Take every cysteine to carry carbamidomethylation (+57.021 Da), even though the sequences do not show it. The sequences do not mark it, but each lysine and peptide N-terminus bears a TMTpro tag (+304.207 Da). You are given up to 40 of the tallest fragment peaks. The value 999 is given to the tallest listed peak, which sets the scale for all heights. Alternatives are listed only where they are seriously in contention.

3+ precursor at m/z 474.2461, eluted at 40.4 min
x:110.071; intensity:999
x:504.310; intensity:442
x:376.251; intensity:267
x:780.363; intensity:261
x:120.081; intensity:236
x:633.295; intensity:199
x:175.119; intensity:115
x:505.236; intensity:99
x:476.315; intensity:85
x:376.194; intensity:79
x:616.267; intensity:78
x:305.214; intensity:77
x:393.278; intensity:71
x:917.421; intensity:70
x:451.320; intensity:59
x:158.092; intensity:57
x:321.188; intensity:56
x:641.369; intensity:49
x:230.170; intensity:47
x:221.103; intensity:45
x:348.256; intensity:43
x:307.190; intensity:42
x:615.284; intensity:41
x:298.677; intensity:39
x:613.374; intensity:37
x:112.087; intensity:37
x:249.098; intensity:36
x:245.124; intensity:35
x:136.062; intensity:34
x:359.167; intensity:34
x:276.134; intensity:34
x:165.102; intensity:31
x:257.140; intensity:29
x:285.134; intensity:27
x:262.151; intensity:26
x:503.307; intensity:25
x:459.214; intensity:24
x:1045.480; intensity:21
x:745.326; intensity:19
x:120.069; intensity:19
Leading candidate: AQHFQENSR (confidence 0.99)
Mods: only the fixed ones | Molecular formula: C54[13C]7H94N18[15N]2O19 | Precursor mass error: -1.1 ppm | Cleavages seen: 8 of 8 | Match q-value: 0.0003 | Measured neutral mass: 1419.716 Da
Labelled peaks: immonium H (110.071), immonium R-NH3 (112.087), immonium F (120.081), y1-NH3 (158.092), y1 (175.119), y2-NH3 (245.124), internal HF-CO (257.140), y2 (262.151), internal FQ (276.134), internal HF (285.134), tag ion (305.214), b3 2+ (321.188), a1 (348.256), y3-NH3 (359.167), y3 (376.194), b1 (376.251), y7 2+ (459.214), a2 (476.315), b2 (504.310), y4 (505.236), a3 (613.374), y5-H2O (615.284), y5-NH3 (616.267), y5 (633.295), b3 (641.369), y6 (780.363), y7 (917.421), y8 (1045.480)

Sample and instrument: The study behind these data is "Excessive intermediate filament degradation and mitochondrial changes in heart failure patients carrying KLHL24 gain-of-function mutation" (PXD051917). Sample from Homo sapiens. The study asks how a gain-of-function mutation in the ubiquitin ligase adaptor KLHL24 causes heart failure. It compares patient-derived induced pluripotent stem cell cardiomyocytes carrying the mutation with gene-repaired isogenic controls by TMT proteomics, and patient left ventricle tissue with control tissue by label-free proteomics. Enzyme used for proteolysis: trypsin. MS2 spectra: HCD, acquired on Orbitrap Exploris 480.